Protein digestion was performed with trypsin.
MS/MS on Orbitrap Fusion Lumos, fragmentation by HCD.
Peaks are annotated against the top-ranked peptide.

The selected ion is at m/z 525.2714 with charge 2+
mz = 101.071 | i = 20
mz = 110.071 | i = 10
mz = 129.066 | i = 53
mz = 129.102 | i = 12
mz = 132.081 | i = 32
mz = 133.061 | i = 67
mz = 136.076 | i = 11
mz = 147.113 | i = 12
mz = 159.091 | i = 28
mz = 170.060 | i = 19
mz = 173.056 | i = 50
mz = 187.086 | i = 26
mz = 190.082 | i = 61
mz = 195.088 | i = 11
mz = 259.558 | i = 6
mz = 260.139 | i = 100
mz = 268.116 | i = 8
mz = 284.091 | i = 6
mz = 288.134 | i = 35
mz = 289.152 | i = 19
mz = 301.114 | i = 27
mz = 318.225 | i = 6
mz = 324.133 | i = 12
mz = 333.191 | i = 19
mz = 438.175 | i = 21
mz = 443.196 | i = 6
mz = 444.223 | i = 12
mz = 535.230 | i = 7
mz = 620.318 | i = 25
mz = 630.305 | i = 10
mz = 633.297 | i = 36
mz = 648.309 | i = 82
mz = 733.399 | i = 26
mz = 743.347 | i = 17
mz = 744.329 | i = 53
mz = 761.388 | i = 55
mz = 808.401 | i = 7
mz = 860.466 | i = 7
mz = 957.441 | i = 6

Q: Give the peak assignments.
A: 133.061: y1+ | 190.082: y2+ | 289.152: y3+ | 195.088: b2+ | 324.133: b3+ | 438.175: b5+ | 535.230: b6+ | 268.116: b6++ | 648.309: b7+ | 761.388: b8+ | 860.466: b9+ | 173.056: y2-NH3+ | 630.305: b7-H2O+ | 620.318: a7+ | 733.399: a8+ | 110.071: imm. H

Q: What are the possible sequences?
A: GHEGGPLIVGN
Probability: 0.99

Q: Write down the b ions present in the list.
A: b2, b3, b5, b6, b7, b8 and b9.